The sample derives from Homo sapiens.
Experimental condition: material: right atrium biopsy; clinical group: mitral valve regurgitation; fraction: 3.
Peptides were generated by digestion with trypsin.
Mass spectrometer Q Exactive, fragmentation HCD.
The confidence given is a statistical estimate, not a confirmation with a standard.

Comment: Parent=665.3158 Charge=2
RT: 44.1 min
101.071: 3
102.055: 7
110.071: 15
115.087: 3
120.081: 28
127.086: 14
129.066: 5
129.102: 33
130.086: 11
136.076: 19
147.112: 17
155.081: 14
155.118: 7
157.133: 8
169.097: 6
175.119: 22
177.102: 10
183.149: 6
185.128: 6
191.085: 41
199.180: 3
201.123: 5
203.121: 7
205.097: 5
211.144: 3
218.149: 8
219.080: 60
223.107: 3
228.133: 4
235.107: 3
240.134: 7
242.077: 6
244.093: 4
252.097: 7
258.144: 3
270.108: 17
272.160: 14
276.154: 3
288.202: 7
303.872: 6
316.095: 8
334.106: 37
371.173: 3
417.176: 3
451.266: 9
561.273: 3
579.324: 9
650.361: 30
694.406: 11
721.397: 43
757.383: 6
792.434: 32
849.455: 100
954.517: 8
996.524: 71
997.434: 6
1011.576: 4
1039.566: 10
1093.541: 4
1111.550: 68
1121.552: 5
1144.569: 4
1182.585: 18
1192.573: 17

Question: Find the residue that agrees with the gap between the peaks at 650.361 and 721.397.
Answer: The spacing of 71.036 matches alanine (A), whose residue mass is 71.037.

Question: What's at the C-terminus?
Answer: The residue is arginine (R).

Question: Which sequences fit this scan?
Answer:
- M[+15.9949]ADFGAAAQYLR | confident

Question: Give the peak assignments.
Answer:
- y8, 849.455
- y9, 996.524
- y10, 1111.550
- b2, 219.080
- y6, 721.397
- a2, 191.085
- b3, 334.106
- y7, 792.434
- y5, 650.361
- imm F, 120.081
- y1, 175.119
- imm Y, 136.076
- y11, 1182.585
- b3-CH4SO, 270.108
- b2-CH4SO, 155.081
- FG-CO internal, 177.102
- y4, 579.324
- y3, 451.266
- b3-H2O, 316.095
- y2, 288.202
- GA internal, 129.066
- FG internal, 205.097
- y10-H2O, 1093.541
- imm Q, 101.071
- b4-CH4SO, 417.176